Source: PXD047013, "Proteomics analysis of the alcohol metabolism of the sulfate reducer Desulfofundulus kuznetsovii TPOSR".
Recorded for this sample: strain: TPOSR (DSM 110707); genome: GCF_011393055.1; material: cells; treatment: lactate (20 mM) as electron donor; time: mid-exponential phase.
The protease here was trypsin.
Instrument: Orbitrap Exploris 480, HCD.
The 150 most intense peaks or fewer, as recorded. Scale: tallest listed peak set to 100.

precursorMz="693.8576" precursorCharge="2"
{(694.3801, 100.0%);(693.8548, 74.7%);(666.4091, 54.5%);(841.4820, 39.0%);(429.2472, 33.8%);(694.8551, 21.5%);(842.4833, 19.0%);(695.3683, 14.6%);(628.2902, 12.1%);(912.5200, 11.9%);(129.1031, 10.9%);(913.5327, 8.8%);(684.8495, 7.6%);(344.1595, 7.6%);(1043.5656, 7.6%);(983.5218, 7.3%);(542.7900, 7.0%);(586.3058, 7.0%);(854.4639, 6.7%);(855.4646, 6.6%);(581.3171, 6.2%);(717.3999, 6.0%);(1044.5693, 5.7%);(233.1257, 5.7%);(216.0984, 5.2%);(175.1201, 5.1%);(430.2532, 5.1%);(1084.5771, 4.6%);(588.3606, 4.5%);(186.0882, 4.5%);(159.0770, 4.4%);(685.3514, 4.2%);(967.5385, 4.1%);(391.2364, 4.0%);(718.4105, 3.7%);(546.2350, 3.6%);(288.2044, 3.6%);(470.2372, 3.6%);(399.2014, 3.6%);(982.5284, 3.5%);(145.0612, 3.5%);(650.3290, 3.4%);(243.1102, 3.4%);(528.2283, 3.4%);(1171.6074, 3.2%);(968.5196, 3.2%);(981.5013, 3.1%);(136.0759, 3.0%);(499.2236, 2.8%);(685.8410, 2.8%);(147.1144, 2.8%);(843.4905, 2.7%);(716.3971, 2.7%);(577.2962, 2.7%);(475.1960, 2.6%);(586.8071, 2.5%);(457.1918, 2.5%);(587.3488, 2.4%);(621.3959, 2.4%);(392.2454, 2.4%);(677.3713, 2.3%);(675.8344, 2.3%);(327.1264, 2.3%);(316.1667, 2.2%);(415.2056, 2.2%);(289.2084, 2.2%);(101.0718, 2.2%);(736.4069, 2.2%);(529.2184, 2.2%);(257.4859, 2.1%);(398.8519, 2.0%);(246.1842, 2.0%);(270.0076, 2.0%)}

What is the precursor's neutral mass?
1385.701 Da, from (m/z − 1.00728) × 2.

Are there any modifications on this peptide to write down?
Negative.

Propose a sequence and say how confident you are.
TGGQMAPTTLPGQK
Confidence in the match: very strong
Alternative assignments: none in contention

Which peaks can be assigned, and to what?
- imm. Q, 101.0718
- y1-H2O, 129.1031
- y1, 147.1144
- b2, 159.0770
- int GQ, 186.0882
- b3, 216.0984
- int GGQ, 243.1102
- b4-NH3, 327.1264
- b4, 344.1595
- y4, 429.2472
- y4+i, 430.2532
- b5-H2O, 457.1918
- b5, 475.1960
- b6-H2O, 528.2283
- b6-NH3, 529.2184
- b6, 546.2350
- y11-H2O^2, 577.2962
- y11^2, 586.3058
- y11^2+i, 586.8071
- p-H2O^2, 684.8495
- p-H2O^2+i, 685.3514
- p^2, 693.8548
- y8, 841.4820
- y8+i, 842.4833
- y8+2i, 843.4905
- y9, 912.5200
- y10, 1043.5656
- y10+i, 1044.5693
- y11, 1171.6074